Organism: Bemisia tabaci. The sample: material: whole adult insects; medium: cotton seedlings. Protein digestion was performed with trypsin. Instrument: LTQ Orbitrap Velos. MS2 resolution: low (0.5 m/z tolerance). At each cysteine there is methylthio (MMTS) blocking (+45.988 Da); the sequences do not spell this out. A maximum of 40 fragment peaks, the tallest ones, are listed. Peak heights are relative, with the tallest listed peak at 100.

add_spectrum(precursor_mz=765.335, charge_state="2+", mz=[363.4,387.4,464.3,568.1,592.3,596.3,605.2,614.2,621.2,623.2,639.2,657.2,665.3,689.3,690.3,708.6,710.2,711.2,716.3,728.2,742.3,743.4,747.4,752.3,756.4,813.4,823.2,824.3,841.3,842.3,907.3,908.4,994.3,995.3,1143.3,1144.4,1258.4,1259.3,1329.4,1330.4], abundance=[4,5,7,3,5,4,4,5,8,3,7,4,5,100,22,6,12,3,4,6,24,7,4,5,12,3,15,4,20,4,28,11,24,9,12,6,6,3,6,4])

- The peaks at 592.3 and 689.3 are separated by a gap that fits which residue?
  Gap 97.0: proline (P), residue mass 97.1.

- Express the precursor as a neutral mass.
  By the relation M = (m/z − 1.00728) × 2, M is 1528.655 Da.

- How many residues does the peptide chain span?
  It contains 14 residues.

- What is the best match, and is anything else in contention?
  ISADCSFAPQTSEK [high, 99%]

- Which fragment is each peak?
  464.3 y4, 592.3 y5, 689.3 y6, 907.3 y8, 994.3 y9, 1143.3 y10, 1258.4 y11, 1329.4 y12, 665.3 y12^2+, 708.6 y13^2+, 623.2 b6, 841.3 b8, 605.2 b6-H2O, 752.3 b7-H2O, 823.2 b8-H2O, 621.2 y11-H2O^2+ or y11-NH3^2+, 742.3 y7-H2O or a7, 756.4 parent-H2O^2+, 690.3 y6 iso1, 824.3 b8-H2O iso1, 842.3 b8 iso1, 908.4 y8 iso1, 995.3 y9 iso1, 1144.4 y10 iso1, 1259.3 y11 iso1, 1330.4 y12 iso1

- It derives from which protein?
  Voltage-dependent anion-selective channel (BEMITA_LOCUS10829, A0A9P0G139), residues 104 to 117.